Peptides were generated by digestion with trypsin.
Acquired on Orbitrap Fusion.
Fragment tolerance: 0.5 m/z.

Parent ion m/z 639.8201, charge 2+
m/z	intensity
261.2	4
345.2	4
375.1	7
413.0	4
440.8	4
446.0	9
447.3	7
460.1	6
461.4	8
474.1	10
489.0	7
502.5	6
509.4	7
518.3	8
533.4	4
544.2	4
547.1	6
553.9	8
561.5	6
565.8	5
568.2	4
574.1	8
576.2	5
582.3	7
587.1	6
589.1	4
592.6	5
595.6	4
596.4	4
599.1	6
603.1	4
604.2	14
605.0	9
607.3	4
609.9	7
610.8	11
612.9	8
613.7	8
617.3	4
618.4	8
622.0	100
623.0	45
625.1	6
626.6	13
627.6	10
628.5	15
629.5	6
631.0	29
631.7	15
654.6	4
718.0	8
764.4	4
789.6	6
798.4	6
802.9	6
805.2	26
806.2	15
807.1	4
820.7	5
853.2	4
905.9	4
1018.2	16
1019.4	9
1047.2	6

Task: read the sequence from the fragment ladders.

Charge 2+ and m/z 639.8201 put the neutral mass of the precursor at 1277.626 Da.

Beginning at water plus a proton (19.018), read the y ions from the C-terminus:
y? 345.2: +326.2 = perhaps Y + Y
y? 460.1: +114.9 = D
y? 589.1: +129.0 = E
y? 718.0: +128.9 = E
y? 805.2: +87.2 = S
y? 1018.2: +213.0 = a gap that may be G + R, or N + V (this step gives no order)
MH+ - last y ion: 260.4 = a gap that may be E + M, or F + L/I, or L/I + M(+15.99), or P + Y (this step gives no order)

Series: b; read from: N-terminus; start: a proton (1.007):
b2 261.2: +260.2 = a gap that may be E + M, or F + L/I, or L/I + M(+15.99), or P + Y (this step gives no order)
b3 375.1: +113.9 = N
b4 474.1: +99.0 = V
b? 1047.2: +573.1 = residues left unassigned
Gap between the last b ion and the whole peptide (MH+, less water): 213.4 = a gap that may be G + R, or N + V (this step gives no order)

Across the two ladders, b 1047.2 to the complement of y 345.2: 112.8 = L/I

That gives [260.2 Da]NVSEEDL[213.4 Da]; these steps do not settle the rest. L = Leu or Ile.

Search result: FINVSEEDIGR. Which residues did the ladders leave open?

Gap 260.2 -> FI (260.152)
Gap 213.4 -> GR (213.123)
The whole peptide comes to 1277.625 Da, against 1277.626 measured.

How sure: 99%
Peak labels: b2+ = 261.2, y3+ = 345.2, b3+ = 375.1, a4+ = 446.0, y4+ = 460.1, b4+ = 474.1, b5-NH3+ = 544.2, y5+ = 589.1, parent-H2O++ = 631.0, y6+ = 718.0, y7+ = 805.2, y7+ isotope = 806.2, y9+ = 1018.2, y9+ isotope = 1019.4, b9+ = 1047.2